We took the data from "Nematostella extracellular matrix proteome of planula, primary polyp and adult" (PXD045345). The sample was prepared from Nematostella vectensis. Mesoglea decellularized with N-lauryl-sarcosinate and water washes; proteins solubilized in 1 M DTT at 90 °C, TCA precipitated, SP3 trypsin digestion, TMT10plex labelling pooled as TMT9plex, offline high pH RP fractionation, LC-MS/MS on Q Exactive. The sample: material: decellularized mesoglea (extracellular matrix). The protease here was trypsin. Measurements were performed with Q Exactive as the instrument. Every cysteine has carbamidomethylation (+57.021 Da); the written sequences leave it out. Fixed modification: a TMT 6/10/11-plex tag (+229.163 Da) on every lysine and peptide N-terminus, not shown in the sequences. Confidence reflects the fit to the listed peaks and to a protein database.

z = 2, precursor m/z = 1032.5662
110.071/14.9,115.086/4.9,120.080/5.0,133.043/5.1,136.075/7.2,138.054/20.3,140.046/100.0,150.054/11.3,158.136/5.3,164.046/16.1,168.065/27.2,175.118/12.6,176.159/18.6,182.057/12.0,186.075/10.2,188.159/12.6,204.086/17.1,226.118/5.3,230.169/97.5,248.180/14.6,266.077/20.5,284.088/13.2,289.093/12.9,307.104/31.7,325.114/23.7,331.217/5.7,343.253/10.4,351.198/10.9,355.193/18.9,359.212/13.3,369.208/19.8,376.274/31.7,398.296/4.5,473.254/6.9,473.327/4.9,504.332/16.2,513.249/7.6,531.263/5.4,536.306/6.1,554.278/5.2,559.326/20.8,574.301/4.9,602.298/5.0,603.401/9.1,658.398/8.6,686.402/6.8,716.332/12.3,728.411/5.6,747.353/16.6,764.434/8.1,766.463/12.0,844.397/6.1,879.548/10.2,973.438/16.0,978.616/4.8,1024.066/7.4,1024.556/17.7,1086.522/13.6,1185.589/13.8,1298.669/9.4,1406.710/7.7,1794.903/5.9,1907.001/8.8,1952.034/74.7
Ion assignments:
mz,ion
376.27,y1 +K
504.33,y2 +Q
603.40,y3 +V
766.46,y4 +Y
879.55,y5 +I
978.62,y6 +V
359.21,b1 +E
473.25,b2 +N
602.30,b3 +E
716.33,b4 +N
844.40,b5 +Q
973.44,b6 +E
1086.52,b7 +L
1185.59,b8 +V
1298.67,b9 +I
331.22,a1
574.30,a3
136.08,immonium Y
230.17,intact tag
Possible sequences:
- ENENQELVIYVQK | 0.90
Mods: only the fixed ones; Calculated monoisotopic mass: 2063.1305 Da; Backbone bonds with an ion: 12 of 12; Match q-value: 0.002; Observed mass: 2063.118 Da; Order not fixed by the main ion series: none